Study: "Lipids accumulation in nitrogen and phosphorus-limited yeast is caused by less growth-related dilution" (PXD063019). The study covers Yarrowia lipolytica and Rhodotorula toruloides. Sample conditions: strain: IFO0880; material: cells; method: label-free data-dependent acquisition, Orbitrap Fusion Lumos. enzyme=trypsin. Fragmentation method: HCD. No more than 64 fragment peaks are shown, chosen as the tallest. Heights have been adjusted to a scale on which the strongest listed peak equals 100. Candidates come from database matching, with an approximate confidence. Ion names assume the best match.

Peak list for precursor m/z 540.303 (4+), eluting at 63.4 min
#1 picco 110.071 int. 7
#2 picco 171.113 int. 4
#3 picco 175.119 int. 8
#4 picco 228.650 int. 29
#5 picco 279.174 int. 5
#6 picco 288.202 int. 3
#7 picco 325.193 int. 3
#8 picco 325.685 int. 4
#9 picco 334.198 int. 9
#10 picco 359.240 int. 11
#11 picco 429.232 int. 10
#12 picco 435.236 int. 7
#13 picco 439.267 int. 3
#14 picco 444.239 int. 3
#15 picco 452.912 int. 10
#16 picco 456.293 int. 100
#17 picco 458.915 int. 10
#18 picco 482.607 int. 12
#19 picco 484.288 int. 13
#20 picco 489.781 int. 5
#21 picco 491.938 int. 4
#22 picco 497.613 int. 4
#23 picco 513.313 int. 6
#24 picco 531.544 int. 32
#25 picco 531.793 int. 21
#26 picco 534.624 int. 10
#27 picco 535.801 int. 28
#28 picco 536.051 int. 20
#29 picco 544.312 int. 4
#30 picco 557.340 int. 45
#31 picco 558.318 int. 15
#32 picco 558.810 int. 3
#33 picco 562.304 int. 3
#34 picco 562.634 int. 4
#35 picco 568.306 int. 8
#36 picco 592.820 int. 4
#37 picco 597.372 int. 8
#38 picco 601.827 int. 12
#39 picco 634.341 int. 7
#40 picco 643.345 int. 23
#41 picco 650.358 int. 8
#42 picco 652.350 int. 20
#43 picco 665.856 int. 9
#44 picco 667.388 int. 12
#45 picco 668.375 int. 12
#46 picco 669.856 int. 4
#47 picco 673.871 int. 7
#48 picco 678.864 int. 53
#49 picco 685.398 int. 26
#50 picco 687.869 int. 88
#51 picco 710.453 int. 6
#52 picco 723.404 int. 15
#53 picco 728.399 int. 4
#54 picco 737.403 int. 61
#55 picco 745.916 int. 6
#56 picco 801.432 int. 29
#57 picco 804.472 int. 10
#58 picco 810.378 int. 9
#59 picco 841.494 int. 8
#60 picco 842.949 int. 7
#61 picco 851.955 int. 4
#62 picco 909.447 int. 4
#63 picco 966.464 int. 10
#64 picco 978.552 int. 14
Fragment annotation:
y1 +R	175.12
y2 +L	288.20
y3 +A	359.24
y4 +P	456.29
y4^2	228.65
y5 +T	557.34
y5^2	279.17
y6 +Q	685.40
b4	484.29
b5 +L	597.37
b6 +L	710.45
b7 +M	841.49
b8 +H	978.55
b8^2	489.78
b10^2 +HS	601.83
b11^2 +T	652.35
b11^3	435.24
b12^2 +A	687.87
b12^3	458.92
b13^2 +V	737.40
b13^3	491.94
b14^2 +Q	801.43
b14^3	534.62
b15^2 +T	851.96
b15^3	568.31
y4-17	439.27
y6-18	667.39
y6-17	668.38
y6-18^2	334.20
b10-18^2	592.82
b11-18^2	643.35
b12-18^2	678.86
b13-18^2	728.40
b15-18^2	842.95
precursor-18^4	535.80
precursor-17^4	536.05
int. AV	171.11
H immonium	110.07
Interpretation: RLVDLLMHHSTAVQTPALR, confident
Modifications: none | Chemical formula: C94H160N30O26S | Monoisotopic mass: 2157.1841 Da | Matched intensity: 77% | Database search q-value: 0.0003 | Precursor neutral mass: 2157.183 Da